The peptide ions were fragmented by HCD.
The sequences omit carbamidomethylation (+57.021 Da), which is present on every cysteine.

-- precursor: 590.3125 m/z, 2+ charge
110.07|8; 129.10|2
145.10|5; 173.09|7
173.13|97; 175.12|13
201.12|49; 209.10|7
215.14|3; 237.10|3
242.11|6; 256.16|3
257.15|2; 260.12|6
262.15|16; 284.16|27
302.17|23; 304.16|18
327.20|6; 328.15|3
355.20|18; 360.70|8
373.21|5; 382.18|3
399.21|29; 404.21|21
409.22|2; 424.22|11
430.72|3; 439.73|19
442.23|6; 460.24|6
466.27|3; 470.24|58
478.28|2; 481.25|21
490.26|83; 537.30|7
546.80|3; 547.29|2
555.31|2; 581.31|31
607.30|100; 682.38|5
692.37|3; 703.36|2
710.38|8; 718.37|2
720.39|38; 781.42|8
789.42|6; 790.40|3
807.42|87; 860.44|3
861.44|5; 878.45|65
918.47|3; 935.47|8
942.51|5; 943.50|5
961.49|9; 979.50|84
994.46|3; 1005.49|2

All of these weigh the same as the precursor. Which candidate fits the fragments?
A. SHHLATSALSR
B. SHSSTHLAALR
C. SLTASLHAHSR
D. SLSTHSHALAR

The peptide is SLTASLHAHSR (C).

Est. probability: 99%
What each peak is: 110.07 = immonium H | 145.10 = internal-TA-CO | 173.09 = internal-TA | 173.13 = a2 | 175.12 = y1 | 201.12 = b2 | 209.10 = internal-HA | 215.14 = internal-LT | 242.11 = internal-TAS-H2O | 260.12 = internal-TAS | 262.15 = y2 | 284.16 = b3-H2O | 302.17 = b3 | 304.16 = y5++ | 355.20 = b4-H2O | 360.70 = y6++ | 373.21 = b4 | 382.18 = y3-NH3 | 399.21 = y3 | 404.21 = y7++ | 409.22 = internal-ASLH | 430.72 = y8-H2O++ | 439.73 = y8++ | 442.23 = b5-H2O | 460.24 = b5 | 470.24 = y4 | 481.25 = y9-H2O++ | 490.26 = y9++ | 546.80 = y10++ | 555.31 = b6-H2O | 581.31 = precursor-H2O++ | 607.30 = y5 | 682.38 = a7 | 692.37 = b7-H2O | 703.36 = y6-NH3 | 710.38 = b7 | 720.39 = y6 | 781.42 = b8 | 807.42 = y7 | 860.44 = y8-H2O | 878.45 = y8 | 918.47 = b9 | 961.49 = y9-H2O | 979.50 = y9